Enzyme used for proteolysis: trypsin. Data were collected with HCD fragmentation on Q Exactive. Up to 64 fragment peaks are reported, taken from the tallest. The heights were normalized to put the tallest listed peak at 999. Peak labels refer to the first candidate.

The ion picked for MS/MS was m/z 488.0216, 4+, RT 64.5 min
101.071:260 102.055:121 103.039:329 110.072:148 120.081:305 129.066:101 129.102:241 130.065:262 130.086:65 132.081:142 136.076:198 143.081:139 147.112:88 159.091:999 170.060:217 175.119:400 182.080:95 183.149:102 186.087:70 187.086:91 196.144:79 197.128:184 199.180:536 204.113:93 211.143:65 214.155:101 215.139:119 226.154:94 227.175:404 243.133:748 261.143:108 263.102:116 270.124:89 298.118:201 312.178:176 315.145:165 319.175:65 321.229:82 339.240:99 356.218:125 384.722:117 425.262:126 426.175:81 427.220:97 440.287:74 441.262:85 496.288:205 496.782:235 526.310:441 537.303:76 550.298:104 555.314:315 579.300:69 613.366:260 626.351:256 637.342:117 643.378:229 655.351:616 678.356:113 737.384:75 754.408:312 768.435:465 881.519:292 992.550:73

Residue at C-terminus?
R, arginine.

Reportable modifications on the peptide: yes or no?
No, none to report.

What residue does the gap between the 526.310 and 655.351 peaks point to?
Gap 129.041: glutamate (E), residue mass 129.043.

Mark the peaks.
101.07 -> immonium Q, 102.06 -> immonium E, 110.07 -> immonium H, 159.09 -> immonium W, 175.12 -> y1, 183.15 -> int PL-28, 197.13 -> int LT-18, 199.18 -> int LL-28, 211.14 -> int PL, 215.14 -> int LT, 226.15 -> b2, 227.18 -> int LL, 243.13 -> int LE, 312.18 -> y2, 315.15 -> int QW, 319.18 -> y5-18^2, 321.23 -> b3-18, 339.24 -> b3, 356.22 -> int LLE, 384.72 -> y6^2, 425.26 -> y3, 427.22 -> int PLTD, 440.29 -> b4, 441.26 -> y7^2, 496.29 -> y8-18^2, 496.78 -> y8-17^2, 526.31 -> y4, 537.30 -> b5-18, 555.31 -> b5, 626.35 -> b6, 637.34 -> y5-18, 655.35 -> y5, 737.38 -> b7-17, 754.41 -> b7, 768.44 -> y6, 881.52 -> y7, 992.55 -> y8-17

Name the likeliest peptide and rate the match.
{"KPLTDAQWQLLETLHR": "confident"}

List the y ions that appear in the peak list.
y1, y2, y3, y4, y5, y6 and y7.

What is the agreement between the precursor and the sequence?
By calculation the m/z is 488.0205, which means an error of +2.2 ppm.

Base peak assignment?
m/z 159.091 is assigned as immonium W, that is, the immonium ion of tryptophan.